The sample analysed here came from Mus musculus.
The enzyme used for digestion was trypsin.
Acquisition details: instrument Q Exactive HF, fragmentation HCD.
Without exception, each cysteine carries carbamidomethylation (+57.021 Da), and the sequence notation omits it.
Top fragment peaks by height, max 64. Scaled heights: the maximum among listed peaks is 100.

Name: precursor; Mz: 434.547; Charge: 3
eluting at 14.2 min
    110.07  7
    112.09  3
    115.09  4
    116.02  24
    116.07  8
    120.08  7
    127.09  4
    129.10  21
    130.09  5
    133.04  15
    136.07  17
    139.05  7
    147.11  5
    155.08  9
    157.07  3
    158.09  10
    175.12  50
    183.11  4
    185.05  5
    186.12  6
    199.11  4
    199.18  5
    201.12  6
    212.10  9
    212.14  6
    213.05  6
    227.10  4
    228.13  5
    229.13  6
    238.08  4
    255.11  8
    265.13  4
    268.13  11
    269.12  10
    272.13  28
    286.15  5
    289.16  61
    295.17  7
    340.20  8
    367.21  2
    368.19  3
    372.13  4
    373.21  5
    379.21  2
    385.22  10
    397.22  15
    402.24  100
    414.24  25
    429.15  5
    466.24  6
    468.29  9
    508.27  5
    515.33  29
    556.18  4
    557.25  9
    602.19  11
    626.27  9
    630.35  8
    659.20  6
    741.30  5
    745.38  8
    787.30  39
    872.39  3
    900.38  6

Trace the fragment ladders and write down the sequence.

At charge 3+, a precursor m/z of 434.547 gives a neutral mass of 1300.619 Da.

y ions: C-terminus first, starting mass water plus a proton (19.018):
y1 175.12: +156.10 = R
y2 289.16: +114.04 = N
y3 402.24: +113.08 = L/I
y4 515.33: +113.09 = L/I
y5 630.35: +115.02 = D
y6 745.38: +115.03 = tentatively D
The gap from the last y ion to the whole peptide (MH+) is 556.25, which corresponds to a stretch that the mass alone does not identify

b series, reading in from the N-terminus, initial value a proton (1.007):
b2 186.12: +185.11 = maybe G + K; order not shown
b4 340.20: +154.08 = maybe G + P; order not shown
b5 397.22: +57.02 = G
b6 557.25: +160.03 = C(+57.02)
b8 787.30: +230.05 = tentatively D + D
b9 900.38: +113.08 = L/I
The whole peptide (MH+ - H2O) lies 383.24 above the last b ion, matching a stretch that the mass alone does not identify

That gives <gap 185.11><gap 154.08>GC<gap 115.03>DLLNR; these steps do not settle the rest. L is written for L/I.

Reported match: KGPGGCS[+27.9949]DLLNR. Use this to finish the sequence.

The gap of 185.11 is KG, calculated 185.116.
The gap of 154.08 is PG, calculated 154.074.
The gap of 115.03 is S[+27.9949], calculated 115.027.
Calculated mass 1300.619 Da; observed 1300.619 Da.

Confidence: 90%
Explained peaks: 175.12 [y1], 289.16 [y2], 402.24 [y3], 515.33 [y4], 630.35 [y5], 745.38 [y6], 186.12 [b2], 340.20 [b4], 397.22 [b5], 557.25 [b6], 787.30 [b8], 900.38 [b9], 158.09 [y1-NH3], 272.13 [y2-NH3], 385.22 [y3-NH3], 379.21 [b5-H2O], 872.39 [a9], 127.09 [internal GP-CO], 155.08 [internal GP], 212.10 [internal GPG], 228.13 [internal LN], 269.12 [internal GPGG], 372.13 [internal PGGC], 602.19 [internal PGGCS[+27.9949]D], 112.09 [imm. R-NH3], 133.04 [imm. C(cam)]